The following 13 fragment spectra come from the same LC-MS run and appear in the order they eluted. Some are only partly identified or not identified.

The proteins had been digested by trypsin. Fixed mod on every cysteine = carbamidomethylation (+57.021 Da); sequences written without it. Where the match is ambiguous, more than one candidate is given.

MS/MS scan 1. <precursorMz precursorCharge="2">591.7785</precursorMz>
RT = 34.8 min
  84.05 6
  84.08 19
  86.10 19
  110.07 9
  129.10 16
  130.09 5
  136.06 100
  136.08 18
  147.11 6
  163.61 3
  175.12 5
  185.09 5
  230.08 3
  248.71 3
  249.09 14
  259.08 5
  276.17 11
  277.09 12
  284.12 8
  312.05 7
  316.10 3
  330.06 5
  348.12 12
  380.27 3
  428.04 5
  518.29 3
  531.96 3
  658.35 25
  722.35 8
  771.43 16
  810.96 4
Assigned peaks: y1 +R (175.12); y2 +T (276.17); y4 +IE (518.29); y6 +GM[Oxidation] (722.35); b2 +M[Oxidation]E (277.09); b3 +A (348.12); y6-CH4SO (658.35); y7-CH4SO (771.43); b2-H2O (259.08); b3-CH4SO (284.12); a2 (249.09); imm E-H2O (84.05); imm L/I (86.10)
Shortlist:
1) M[Oxidation]EALGM[Oxidation]IETR (99%)
PTMs: oxidation on M1 and oxidation on M6
Mass error: +0.3 ppm
Matched intensity: 40%
Bond coverage: 6 of 9
Residues whose order the peaks leave open: M1-E2, G5-M6, I7-E8

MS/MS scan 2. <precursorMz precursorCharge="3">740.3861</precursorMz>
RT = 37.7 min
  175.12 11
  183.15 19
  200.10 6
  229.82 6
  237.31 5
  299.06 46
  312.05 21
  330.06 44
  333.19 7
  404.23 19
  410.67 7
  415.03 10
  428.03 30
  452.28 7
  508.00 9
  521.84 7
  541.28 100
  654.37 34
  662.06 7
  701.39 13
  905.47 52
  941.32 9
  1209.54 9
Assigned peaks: y1 +R (175.12); y3 +TG (333.19); y4 +A (404.23); y5 +H (541.28); y6 +I (654.37); y8 +NH (905.47)
Shortlist:
1) KVVLEGDEETTLNHIHATGR (45%)
2) KVVLEGDEETTINHIHATGR (45%)
Leucine and isoleucine cannot be told apart here.

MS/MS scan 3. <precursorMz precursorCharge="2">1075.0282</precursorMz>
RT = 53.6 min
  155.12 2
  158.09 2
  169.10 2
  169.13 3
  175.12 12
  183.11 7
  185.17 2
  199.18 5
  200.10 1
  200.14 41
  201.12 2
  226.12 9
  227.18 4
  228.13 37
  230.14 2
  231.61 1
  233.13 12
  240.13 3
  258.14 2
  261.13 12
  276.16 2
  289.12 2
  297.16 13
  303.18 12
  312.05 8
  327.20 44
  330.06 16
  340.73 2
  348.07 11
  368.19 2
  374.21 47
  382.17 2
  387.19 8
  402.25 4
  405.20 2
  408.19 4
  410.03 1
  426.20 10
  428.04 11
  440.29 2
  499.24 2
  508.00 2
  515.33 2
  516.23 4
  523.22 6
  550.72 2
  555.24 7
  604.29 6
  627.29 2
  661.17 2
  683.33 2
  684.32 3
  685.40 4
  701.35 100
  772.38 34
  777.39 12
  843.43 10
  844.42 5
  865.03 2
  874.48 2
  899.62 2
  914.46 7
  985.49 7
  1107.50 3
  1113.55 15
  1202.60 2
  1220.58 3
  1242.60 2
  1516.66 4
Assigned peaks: y2 +EK (276.16); y3 +E (405.20); y5 +AQ (604.29); y6 +P (701.35); y7 +A (772.38); y8 +A (843.43); y9 +A (914.46); y10 +A (985.49); y12 +GA (1113.55); y13 +E (1242.60); b2 +LI (227.18); b3 +M[Oxidation] (374.21); y2-H2O (258.14); y3-H2O (387.19); y4-NH3 (516.23); y6-H2O (683.33); y6-NH3 (684.32); a2 (199.18); int(AP) (169.10); int(AQ) (200.10); int(IM[Oxidation]-CO) (233.13); int(AAP) (240.13); int(IM[Oxidation]) (261.13); int(PAQ) (297.16); int(APAQ) (368.19); int(M[Oxidation]IF) (408.19); int(PAQE) (426.20); int(M[Oxidation]IFD) (523.22); int(PAQEE) (555.24)
Shortlist:
1) LIM[Oxidation]IFDSAEGAAAAAPAQEEK (99%)
PTMs: oxidation on M3
Mass error: +0.4 ppm
Matched intensity: 54%
Bond coverage: 12 of 20
Residues whose order the peaks leave open: I4-A8, G10-A11, A17-Q18, E20-K21

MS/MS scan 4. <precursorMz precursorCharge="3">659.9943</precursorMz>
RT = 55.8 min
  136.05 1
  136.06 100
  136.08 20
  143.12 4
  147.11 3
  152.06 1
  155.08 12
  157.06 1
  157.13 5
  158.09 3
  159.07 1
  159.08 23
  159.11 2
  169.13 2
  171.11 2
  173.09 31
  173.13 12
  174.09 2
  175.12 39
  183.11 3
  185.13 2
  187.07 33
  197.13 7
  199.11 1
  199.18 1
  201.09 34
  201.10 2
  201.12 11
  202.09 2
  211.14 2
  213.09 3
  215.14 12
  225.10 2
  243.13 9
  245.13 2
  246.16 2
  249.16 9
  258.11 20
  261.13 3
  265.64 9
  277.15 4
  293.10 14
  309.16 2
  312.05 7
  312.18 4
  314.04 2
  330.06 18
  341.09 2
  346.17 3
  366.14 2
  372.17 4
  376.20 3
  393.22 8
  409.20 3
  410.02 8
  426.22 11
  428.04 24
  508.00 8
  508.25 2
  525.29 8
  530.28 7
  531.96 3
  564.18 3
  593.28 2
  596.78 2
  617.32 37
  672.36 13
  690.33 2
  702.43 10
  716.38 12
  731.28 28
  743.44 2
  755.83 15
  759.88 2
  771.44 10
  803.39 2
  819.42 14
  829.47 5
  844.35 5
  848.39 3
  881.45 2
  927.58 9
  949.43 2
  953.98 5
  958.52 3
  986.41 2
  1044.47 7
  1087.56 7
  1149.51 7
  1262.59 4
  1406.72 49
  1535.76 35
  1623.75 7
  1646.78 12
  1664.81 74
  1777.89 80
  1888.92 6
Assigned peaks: y1 +R (175.12); y2 +A (246.16); y3 +F (393.22); y4 +H (530.28); y4++ (265.64); y5 +S (617.32); y5++ (309.16); y6 +V (716.38); y7 +L (829.47); y8 +E (958.52); y9 +E (1087.56); y11 +YR (1406.72); y12 +E (1535.76); y13 +E (1664.81); y14 +L (1777.89); y15++ +E (953.98); b2 +AE (201.09); b9 (1149.51); b10 +L (1262.59); y1-NH3 (158.09); y3-NH3 (376.20); y12-NH3++ (759.88); y13-H2O (1646.78); y15-H2O (1888.92); a2 (173.09); int(EL-CO) (215.14); int(SH) (225.10); int(EL) (243.13); int(SHF) (372.17); imm Y (136.08)
Shortlist:
1) AELEEYREELVSHFAR (99%)
PTMs: none
Mass error: +0.9 ppm
Matched intensity: 49%
Bond coverage: 14 of 15
Residues whose order the peaks leave open: Y6-R7

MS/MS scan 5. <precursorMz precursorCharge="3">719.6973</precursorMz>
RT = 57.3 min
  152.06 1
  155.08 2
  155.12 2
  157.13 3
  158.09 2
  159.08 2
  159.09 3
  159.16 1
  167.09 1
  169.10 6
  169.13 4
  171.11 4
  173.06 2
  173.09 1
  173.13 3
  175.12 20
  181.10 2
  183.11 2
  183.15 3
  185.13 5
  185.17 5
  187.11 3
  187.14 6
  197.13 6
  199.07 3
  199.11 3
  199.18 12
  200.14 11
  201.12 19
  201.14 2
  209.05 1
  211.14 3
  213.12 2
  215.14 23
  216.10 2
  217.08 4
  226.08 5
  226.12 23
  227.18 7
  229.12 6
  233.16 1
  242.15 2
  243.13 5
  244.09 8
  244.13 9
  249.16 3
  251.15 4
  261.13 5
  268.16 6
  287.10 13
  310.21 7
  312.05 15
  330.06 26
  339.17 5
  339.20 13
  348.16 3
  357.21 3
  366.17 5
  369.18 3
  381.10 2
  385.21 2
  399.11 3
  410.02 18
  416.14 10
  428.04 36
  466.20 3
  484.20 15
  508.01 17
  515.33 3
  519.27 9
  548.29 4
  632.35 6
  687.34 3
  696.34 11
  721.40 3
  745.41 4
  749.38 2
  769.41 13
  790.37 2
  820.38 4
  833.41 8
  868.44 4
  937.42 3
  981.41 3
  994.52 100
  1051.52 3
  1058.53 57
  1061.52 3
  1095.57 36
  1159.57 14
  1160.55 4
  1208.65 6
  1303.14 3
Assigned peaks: y1 +R (175.12); y6 (833.41); y8 +PQ (1058.53); y9 +T (1159.57); b2 +DG (173.06); b3 +N (287.10); b4 +E (416.14); y1-NH3 (158.09); y4-CH4SO (519.27); y5-CH4SO (632.35); y6-CH4SO (769.41); y8-CH4SO (994.52); y9-CH4SO (1095.57); y10-CH4SO (1208.65); y13-H2O++ (749.38); b4-NH3 (399.11)
Shortlist:
1) DGNELLAATITPQHLM[Oxidation]FNR (99%)
PTMs: oxidation on M16
Mass error: +0.8 ppm
Matched intensity: 40%
Bond coverage: 7 of 18
Residues whose order the peaks leave open: D1-G2, L5-I10, P12-Q13, H14-N18

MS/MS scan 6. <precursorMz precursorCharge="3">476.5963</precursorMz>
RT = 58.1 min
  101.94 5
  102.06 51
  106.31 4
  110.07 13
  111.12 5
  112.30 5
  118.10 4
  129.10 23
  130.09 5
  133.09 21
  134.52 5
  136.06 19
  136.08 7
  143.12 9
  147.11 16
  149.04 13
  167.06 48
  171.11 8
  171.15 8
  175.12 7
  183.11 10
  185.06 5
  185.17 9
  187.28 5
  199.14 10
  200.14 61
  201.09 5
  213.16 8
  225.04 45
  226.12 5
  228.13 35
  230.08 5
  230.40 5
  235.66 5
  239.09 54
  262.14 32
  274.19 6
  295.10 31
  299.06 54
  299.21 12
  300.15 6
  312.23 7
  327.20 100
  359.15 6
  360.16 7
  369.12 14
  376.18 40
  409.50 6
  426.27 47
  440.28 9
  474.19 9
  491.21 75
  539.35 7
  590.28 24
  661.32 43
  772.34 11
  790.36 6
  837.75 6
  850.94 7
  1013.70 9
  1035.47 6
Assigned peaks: y1 +K (147.11); y2 +D (262.14); y3 +N (376.18); y4 +D (491.21); y5 +V (590.28); y6 +A (661.32); y7 +E (790.36); b2 +NL (228.13); b3 +V (327.20); b4 +V (426.27); b5 +L (539.35); y1-H2O (129.10); y1-NH3 (130.09); y3-NH3 (359.15); y4-NH3 (474.19); y7-H2O (772.34); a2 (200.14); a3 (299.21); int(AV-CO) (143.12); int(AV) (171.11); int(VV-CO) (171.15); int(LV-CO) (185.17); int(VV) (199.14); int(EA) (201.09); int(LV) (213.16); int(DN) (230.08); int(VEA) (300.15); int(LVV) (312.23); imm E (102.06)
Shortlist:
1) NLVVLVEAVDNDK (99%)
PTMs: none
Mass error: +0.2 ppm
Matched intensity: 60%
Bond coverage: 11 of 12
Residues whose order the peaks leave open: N1-L2

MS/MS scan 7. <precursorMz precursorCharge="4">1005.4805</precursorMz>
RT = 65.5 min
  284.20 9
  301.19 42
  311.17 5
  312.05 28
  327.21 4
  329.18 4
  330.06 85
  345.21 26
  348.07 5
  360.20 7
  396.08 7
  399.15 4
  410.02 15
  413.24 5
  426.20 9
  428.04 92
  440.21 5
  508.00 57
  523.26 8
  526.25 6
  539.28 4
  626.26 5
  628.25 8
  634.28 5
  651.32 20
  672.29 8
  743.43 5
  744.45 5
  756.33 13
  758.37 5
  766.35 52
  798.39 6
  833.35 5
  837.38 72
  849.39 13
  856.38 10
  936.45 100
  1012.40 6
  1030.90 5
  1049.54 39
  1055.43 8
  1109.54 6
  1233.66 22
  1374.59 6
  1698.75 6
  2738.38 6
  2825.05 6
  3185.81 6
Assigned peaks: y3 +GQR (360.20); y4 +Y (523.26); y5 +Q (651.32); y6 +D (766.35); y7 +A (837.38); y8 +V (936.45); y9 +L (1049.54); y11 +AL (1233.66); b3 +LVA (284.20); b4 +E (413.24); b16++ (849.39); int(PGGV) (311.17); int(PGGVD) (426.20)
Shortlist:
1) LVAEAACAEGETIHNMPGGVDSDQVYAALLVADQYGQR (90%)
PTMs: only the fixed ones
Mass error: +2.3 ppm
Matched intensity: 41%
Bond coverage: 11 of 37
Residues whose order the peaks leave open: L1-A3, A5-M16, P17-A27, A28-L29, G36-R38

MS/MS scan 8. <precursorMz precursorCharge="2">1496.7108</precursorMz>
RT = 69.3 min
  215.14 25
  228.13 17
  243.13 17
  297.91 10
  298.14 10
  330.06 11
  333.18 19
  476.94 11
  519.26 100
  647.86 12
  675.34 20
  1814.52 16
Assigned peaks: y3 +GEK (333.18); y4 +W (519.26); y6 +GV (675.34); b2 +EL (243.13); a2 (215.14); int(LN) (228.13)
Shortlist:
1) ELLNFTLLSDENHQVCEQFGVWGEK (60%)

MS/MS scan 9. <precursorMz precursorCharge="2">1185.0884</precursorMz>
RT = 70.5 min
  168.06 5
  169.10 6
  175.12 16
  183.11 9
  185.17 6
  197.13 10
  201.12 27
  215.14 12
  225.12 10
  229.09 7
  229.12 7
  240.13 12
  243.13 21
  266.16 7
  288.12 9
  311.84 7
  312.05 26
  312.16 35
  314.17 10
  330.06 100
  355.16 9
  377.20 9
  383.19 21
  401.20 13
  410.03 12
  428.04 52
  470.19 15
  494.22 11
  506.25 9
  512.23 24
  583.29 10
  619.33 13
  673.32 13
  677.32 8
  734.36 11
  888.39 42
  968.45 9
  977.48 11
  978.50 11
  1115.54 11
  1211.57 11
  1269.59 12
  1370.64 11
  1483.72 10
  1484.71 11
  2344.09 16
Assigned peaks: y3 +TEK (377.20); y4 +E (506.25); y5 +L (619.33); y6 +D (734.36); y9 +ATA (977.48); y11 +YE (1269.59); y12 +T (1370.64); y13 +L (1483.72); b2 +EL (243.13); b3 +A (314.17); b4 +S (401.20); y12-NH3++ (677.32); b2-H2O (225.12); b4-H2O (383.19); b5-H2O (512.23); a2 (215.14); int(ASE) (288.12)
Shortlist:
1) ELASEVGSLLTYEATADLETEK (99%)
PTMs: none
Mass error: +3.8 ppm
Matched intensity: 29%
Bond coverage: 11 of 21
Residues whose order the peaks leave open: E1-L2, E5-L9, Y12-E13, A14-A16, T20-K22

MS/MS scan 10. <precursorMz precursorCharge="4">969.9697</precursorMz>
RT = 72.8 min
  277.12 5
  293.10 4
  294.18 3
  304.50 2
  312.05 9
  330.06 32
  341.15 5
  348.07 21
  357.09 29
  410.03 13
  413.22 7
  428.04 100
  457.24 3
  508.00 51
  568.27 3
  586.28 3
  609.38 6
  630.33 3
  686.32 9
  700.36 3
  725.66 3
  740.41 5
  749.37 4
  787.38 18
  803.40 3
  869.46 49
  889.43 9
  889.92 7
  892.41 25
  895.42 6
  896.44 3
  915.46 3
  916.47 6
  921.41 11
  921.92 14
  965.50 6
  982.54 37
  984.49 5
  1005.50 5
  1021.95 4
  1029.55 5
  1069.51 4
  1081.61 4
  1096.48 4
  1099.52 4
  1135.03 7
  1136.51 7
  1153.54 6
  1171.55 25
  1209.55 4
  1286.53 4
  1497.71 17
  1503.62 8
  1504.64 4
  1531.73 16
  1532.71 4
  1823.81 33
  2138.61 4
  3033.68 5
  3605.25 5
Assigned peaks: y3 +HTR (413.22); y6 +GTD (686.32); y7 +T (787.38); y10 +PTW (1171.55); y10++ (586.28); y13 +GCD (1503.62); b5 (609.38); b6 +M (740.41); b7 +E (869.46); b8 +L (982.54); b9 +V (1081.61); b13 (1497.71); b13++ (749.37); y10-H2O (1153.54); b8-NH3 (965.50)
Shortlist:
1) RLPELMELVGEDDILILTADHGCDPTWTGTDHTR (90%)
PTMs: only the fixed ones
Mass error: +1.0 ppm
Matched intensity: 29%
Bond coverage: 11 of 33
Residues whose order the peaks leave open: R1-L5, G10-D13, I14-H21, G22-D24, P25-W27, G29-D31, H32-R34

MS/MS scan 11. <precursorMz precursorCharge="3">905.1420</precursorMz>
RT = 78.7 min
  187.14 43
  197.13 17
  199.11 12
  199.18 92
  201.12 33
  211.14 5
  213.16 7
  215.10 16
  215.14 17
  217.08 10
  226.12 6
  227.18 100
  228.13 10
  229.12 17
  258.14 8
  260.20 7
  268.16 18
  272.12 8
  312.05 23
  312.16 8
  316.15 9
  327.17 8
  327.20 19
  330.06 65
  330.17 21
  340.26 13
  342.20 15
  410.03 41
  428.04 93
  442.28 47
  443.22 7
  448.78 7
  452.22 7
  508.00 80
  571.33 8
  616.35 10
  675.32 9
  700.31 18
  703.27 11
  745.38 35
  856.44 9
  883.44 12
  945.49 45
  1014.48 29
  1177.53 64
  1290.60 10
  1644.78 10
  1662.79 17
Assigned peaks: y2 +LK (260.20); y8 (883.44); y9 +M (1014.48); y10 +Y (1177.53); y11 +I (1290.60); y15 (1662.79); b2 +LL (227.18); b3 +I (340.26); y15-H2O (1644.78); a2 (199.18); int(VDG) (272.12); int(LSD) (316.15); int(ILD) (342.20); int(LDVD) (443.22)
Shortlist:
1) LLILDVDGVLSDGLIYMGNHGEELK (90%)
PTMs: none
Mass error: -0.1 ppm
Matched intensity: 33%
Bond coverage: 8 of 24
Residues whose order the peaks leave open: L4-L10, S11-L14, G18-E23, L24-K25

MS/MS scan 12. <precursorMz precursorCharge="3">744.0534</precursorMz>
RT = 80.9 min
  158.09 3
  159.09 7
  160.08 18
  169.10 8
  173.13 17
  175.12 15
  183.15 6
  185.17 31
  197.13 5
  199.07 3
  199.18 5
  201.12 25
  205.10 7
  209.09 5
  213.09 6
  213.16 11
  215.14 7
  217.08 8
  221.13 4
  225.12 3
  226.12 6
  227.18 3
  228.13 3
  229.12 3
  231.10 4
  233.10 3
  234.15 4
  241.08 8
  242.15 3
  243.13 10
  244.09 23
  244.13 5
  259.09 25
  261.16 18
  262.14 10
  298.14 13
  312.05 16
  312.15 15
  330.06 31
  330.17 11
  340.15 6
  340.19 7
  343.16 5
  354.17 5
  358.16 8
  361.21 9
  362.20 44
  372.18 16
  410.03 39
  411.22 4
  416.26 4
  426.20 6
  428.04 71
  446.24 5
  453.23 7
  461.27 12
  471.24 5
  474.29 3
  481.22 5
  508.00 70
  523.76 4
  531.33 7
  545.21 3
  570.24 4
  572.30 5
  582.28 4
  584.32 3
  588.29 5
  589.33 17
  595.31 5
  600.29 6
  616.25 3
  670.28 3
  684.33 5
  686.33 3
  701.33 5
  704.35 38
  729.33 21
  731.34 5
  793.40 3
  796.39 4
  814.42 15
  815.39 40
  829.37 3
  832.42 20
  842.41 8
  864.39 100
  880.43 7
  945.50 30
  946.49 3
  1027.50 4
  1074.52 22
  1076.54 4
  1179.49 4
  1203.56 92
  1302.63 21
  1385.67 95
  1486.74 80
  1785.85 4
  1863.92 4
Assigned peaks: y2 +NK (261.16); y3 +T (362.20); y4 +V (461.27); y6 +GA (589.33); y7 +D (704.35); y8 +Q (832.42); y9 +I (945.50); b2 +EE (259.09); b3 +V (358.16); b4 +I (471.24); b5 +E (600.29); b6 +E (729.33); b7 +L (842.41); y2-NH3 (244.13); y6-NH3 (572.30); y8-H2O (814.42); y8-NH3 (815.39); b2-H2O (241.08); b3-H2O (340.15); b4-H2O (453.23); b5-H2O (582.28); a2 (231.10); a3 (330.17); a6 (701.33); int(GAV) (228.13); int(DGA) (244.09); int(DGAV) (343.16); int(IEE-H2O) (354.17); int(IEE) (372.18)
Shortlist:
1) EEVIEELTDLLIQDGAVTNK selected as M+1 (90%)
PTMs: none
Matched intensity: 28%
Bond coverage: 13 of 19
Residues whose order the peaks leave open: T8-L11, G15-A16, N19-K20

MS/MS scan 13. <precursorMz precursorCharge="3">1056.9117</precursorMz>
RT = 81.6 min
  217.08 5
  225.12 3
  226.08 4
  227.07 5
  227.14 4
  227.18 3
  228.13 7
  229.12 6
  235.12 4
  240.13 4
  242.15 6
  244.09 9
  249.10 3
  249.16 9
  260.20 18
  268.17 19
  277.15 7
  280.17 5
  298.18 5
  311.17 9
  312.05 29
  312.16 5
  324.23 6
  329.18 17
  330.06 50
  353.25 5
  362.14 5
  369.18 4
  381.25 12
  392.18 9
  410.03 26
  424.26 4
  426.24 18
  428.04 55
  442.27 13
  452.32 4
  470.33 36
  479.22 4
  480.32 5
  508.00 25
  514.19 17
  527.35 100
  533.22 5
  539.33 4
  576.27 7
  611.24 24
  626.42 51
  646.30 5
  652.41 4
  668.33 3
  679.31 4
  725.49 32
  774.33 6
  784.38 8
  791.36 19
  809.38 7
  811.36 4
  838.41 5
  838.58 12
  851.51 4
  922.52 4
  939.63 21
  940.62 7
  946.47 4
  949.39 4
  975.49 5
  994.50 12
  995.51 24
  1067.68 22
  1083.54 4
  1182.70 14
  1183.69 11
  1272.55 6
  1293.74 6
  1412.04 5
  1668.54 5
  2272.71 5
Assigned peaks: y2 +LK (260.20); y4 +PL (470.33); y5 +G (527.35); y6 +V (626.42); y7 +V (725.49); y8 +L (838.58); y9 +T (939.63); y11 +GA (1067.68); y12 +D (1182.70); b2 +IY (277.15); b3 +D (392.18); b7 (809.38); y4-H2O (452.32); y13-NH3 (1293.74); b5-H2O (576.27); b7-H2O (791.36); a2 (249.16); int(DGA) (244.09); int(GPL) (268.17); int(PIS-H2O) (280.17); int(PIS) (298.18); int(ISQ-H2O) (311.17); int(PLL) (324.23); int(ISQ) (329.18); int(GPLL) (381.25); int(SQPI) (426.24); int(ISQL) (442.27); int(PISQLL) (652.41)
Shortlist:
1) IYDTTSQPISQLLAQAQQDGATLVVGPLLK (90%)
PTMs: none
Mass error: +1.7 ppm
Matched intensity: 52%
Bond coverage: 12 of 29
Residues whose order the peaks leave open: I1-Y2, T4-Q7, P8-Q18, G20-A21, P27-L28, L29-K30